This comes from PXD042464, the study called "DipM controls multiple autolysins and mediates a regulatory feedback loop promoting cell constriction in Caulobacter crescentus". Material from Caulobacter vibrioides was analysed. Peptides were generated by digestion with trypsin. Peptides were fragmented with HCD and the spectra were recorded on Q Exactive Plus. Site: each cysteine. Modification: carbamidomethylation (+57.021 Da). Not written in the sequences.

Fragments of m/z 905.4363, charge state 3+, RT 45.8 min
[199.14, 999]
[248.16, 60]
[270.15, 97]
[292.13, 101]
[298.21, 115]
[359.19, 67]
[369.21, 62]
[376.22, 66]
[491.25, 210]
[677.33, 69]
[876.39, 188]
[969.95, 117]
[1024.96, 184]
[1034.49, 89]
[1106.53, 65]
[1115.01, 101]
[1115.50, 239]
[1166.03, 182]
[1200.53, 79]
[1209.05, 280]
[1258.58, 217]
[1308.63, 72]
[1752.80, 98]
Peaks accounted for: 248.16 -> y2+; 376.22 -> y3+; 491.25 -> y4+; 677.33 -> y5+; 1034.49 -> y8+; 876.39 -> y16++; 1115.01 -> y20++; 1209.05 -> y22++; 1258.58 -> y23++; 199.14 -> b2+; 298.21 -> b3+; 359.19 -> y3-NH3+; 1024.96 -> y19-NH3++; 1200.53 -> y22-NH3++; 292.13 -> int(YQ)
Top hit: VVVSTYQSVSGAGKEGMDELWDQTK
Assignment confidence: 90%
Not ruled out: none
Precursor mass error: -1.3 ppm
Explained intensity: 75%
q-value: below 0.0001
Protein match: Aspartate-semialdehyde dehydrogenase (asd, A0A0H3C356)
Protein's organism: Caulobacter vibrioides
Measured neutral mass: 2713.287 Da
Order not shown by the fragments: S4-T5, Y6-V9, S10-M17, D18-L20, T24-K25